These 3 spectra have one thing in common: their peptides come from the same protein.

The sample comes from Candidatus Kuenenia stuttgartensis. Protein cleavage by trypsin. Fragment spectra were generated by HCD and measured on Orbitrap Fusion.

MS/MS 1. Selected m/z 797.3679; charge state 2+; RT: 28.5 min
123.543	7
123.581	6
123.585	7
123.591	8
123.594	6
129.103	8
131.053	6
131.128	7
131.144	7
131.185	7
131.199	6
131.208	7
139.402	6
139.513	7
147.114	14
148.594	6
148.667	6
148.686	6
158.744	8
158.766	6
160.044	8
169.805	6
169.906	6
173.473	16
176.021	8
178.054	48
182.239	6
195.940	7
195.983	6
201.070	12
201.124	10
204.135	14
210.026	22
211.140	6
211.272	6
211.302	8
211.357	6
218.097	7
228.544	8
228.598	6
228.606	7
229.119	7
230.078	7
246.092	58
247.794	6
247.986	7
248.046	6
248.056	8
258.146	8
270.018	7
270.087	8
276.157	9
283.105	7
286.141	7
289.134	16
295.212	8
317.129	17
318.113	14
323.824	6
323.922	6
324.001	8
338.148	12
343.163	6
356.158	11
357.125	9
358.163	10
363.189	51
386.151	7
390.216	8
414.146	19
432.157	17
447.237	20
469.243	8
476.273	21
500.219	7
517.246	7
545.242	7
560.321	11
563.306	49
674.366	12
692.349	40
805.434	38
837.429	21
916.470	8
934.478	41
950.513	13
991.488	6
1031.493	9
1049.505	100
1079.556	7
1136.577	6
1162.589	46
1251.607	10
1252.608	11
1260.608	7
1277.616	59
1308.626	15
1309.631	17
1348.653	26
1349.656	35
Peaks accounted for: [(129.103, "y1-H2O"), (147.114, "y1"), (201.124, "int(SL)"), (218.097, "a3"), (229.119, "int(DL)"), (246.092, "b3"), (258.146, "y2-H2O"), (276.157, "y2"), (289.134, "a4"), (317.129, "b4"), (318.113, "int(MAD)"), (358.163, "int(LDE)"), (363.189, "y3"), (414.146, "b5-H2O"), (432.157, "b5"), (476.273, "y4"), (517.246, "a6"), (545.242, "b6"), (563.306, "y5"), (692.349, "y6"), (805.434, "y7"), (916.470, "y8-H2O"), (934.478, "y8"), (1031.493, "y9-H2O"), (1049.505, "y9"), (1162.589, "y10"), (1277.616, "y11"), (1348.653, "y12"), (1349.656, "y12 isotope")]
Best match: GGMADLDELESLSEK (99%)

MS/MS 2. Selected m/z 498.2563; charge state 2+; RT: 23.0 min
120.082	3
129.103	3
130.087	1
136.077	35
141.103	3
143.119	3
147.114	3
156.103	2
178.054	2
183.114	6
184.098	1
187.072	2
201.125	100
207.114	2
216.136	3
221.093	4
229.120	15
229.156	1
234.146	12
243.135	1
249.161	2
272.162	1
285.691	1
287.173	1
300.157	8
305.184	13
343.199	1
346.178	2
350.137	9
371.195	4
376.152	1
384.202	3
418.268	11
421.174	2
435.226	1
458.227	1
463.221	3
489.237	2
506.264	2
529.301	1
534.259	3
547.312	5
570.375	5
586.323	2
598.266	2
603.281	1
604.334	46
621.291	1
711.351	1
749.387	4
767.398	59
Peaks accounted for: [(129.103, "y1-H2O"), (130.087, "y1-NH3"), (136.077, "imm Y"), (147.114, "y1"), (187.072, "int(GE)"), (201.125, "a2"), (216.136, "y2-H2O"), (221.093, "int(YG)"), (229.120, "b2"), (234.146, "y2"), (243.135, "int(EL)"), (272.162, "int(LAS)"), (287.173, "y3-H2O"), (300.157, "int(GEL)"), (305.184, "y3"), (350.137, "int(YGE)"), (371.195, "int(GELA)"), (384.202, "y7++"), (418.268, "y4"), (463.221, "int(LYGE)"), (529.301, "y5-H2O"), (547.312, "y5"), (586.323, "y6-H2O"), (604.334, "y6"), (749.387, "y7-H2O"), (767.398, "y7")]
Best match: DLYGELASK (99%)

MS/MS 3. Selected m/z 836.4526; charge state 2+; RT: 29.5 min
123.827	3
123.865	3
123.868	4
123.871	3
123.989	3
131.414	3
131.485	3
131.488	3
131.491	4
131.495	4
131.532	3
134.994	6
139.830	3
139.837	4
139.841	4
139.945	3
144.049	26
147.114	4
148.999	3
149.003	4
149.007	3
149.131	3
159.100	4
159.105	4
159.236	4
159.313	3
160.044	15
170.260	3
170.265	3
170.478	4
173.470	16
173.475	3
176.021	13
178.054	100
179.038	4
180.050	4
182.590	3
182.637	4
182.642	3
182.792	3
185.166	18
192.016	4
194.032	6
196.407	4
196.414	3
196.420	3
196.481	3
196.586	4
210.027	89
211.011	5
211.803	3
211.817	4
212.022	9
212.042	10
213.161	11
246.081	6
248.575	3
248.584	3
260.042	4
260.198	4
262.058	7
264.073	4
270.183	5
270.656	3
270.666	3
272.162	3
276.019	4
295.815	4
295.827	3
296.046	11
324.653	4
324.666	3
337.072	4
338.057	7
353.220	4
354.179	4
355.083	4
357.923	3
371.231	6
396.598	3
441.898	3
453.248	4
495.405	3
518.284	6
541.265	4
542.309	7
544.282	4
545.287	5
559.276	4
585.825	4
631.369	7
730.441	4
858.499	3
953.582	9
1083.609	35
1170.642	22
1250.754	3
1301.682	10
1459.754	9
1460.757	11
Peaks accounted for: [(147.114, "y1"), (185.166, "a2"), (213.161, "b2"), (260.198, "y2"), (270.183, "b3"), (272.162, "int(LGT)"), (353.220, "b4-H2O"), (354.179, "int(PQQ)"), (371.231, "b4"), (453.248, "int(PQQV)"), (518.284, "y4"), (542.309, "y9++"), (585.825, "y10++"), (631.369, "y5"), (730.441, "y6"), (858.499, "y7"), (1083.609, "y9"), (1170.642, "y10"), (1301.682, "y11"), (1459.754, "y13"), (1460.757, "y13 isotope")]
Best match: VLGTMSPQQVIEEIK (99%)

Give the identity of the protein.
NADP-reducing hydrogenase subunit HndC (nuoF, Q1PW49, Kuenenia stuttgartiensis).

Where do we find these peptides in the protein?
DLYGELASK (25-33), VLGTMSPQQVIEEIK (143-157), GGMADLDELESLSEK (477-491).

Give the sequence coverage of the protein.
39 of 594 residues (7%).